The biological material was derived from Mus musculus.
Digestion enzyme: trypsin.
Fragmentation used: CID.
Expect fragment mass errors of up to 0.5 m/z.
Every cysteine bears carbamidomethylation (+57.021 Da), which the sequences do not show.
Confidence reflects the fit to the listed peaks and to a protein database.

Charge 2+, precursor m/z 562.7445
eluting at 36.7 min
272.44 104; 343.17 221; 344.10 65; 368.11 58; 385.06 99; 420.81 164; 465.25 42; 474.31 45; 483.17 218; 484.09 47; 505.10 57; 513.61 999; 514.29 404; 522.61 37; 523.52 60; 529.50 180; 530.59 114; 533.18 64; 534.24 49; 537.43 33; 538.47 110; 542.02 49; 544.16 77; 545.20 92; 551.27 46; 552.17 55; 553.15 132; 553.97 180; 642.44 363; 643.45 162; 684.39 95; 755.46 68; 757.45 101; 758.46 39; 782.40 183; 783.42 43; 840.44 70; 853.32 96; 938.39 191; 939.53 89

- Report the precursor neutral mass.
  A neutral mass of 1123.474 Da follows from (m/z − 1.00728) × 2.

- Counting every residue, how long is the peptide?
  10 amino acid residues.

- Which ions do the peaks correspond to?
  513.61 is precursor-98^2, 642.44 is y6, 343.17 is y3, 483.17 is b4, 938.39 is y8, 782.40 is b7, 553.97 is precursor-18^2, 420.81 is y8-98^2, 643.45 is y6 M+1, 553.15 is b6-98, 272.44 is y2, 757.45 is y7, 385.06 is b4-98, 853.32 is b8, 684.39 is b7-98, 545.20 is y5, 840.44 is y8-98, 755.46 is b8-98, 368.11 is b3, 552.17 is a5, 484.09 is b4 M+1, 474.31 is y4, 783.42 is b7 M+1, 465.25 is b4-18, 758.46 is y7 M+1

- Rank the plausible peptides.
  SVT(ph)DPAMAPR
Certainty: 95%

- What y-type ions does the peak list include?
  y2, y3, y4, y5, y6, y7 and y8.